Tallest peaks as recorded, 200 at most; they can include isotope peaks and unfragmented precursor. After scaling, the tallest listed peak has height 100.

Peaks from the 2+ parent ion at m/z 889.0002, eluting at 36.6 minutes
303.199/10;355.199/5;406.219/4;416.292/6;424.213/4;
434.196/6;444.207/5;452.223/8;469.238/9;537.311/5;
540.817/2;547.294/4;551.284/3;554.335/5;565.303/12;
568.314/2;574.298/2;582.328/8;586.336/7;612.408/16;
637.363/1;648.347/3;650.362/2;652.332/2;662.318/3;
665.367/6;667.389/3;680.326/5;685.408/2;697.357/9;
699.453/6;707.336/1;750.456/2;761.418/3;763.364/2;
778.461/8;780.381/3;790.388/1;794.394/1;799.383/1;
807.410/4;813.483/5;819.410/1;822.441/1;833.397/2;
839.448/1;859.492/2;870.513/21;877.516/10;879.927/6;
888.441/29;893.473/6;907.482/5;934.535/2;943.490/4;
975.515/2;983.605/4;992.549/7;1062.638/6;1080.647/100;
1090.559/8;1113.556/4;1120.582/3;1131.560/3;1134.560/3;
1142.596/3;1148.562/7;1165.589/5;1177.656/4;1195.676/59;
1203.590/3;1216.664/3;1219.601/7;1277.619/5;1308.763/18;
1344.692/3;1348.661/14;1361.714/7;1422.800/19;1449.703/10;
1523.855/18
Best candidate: GPVTNIDPIGNSPVIVGK - very strong
Modifications: none | Mass error: +4.3 ppm | Intensity explained: 63% | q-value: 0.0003 | Protein's organism: Arabidopsis thaliana | Stretches of unproven order: G1-V3, P13-V14, V16-K18
Ion assignments: 1080.647 y11 | 1195.676 y12 | 870.513 y9 | 1422.800 y14 | 1308.763 y13 | 1523.855 y15 | 612.408 y6 | 565.303 b6-NH3 | 303.199 y3 | 697.357 b7 | 469.238 b5 | 582.328 b6 | 452.223 b5-NH3 | 1148.562 b12-NH3 | 1361.714 b14 | 416.292 y4 | 699.453 y7 | 1062.638 y11-H2O | 554.335 a6 | 1165.589 b12 | 355.199 b4 | 813.483 y8 | 680.326 b7-NH3 | 907.482 b9 | 1177.656 y12-H2O | 983.605 y10 | 1344.692 b14-NH3 | 540.817 y11++ | 794.394 b8

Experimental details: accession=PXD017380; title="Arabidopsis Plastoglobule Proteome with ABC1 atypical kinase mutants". The sample was taken from Arabidopsis thaliana. Sample details: strain: Col-0; time: 2.5 weeks growth; medium: soil, 16 hour photoperiod. The enzyme used for digestion was trypsin. The spectra were recorded on Q Exactive.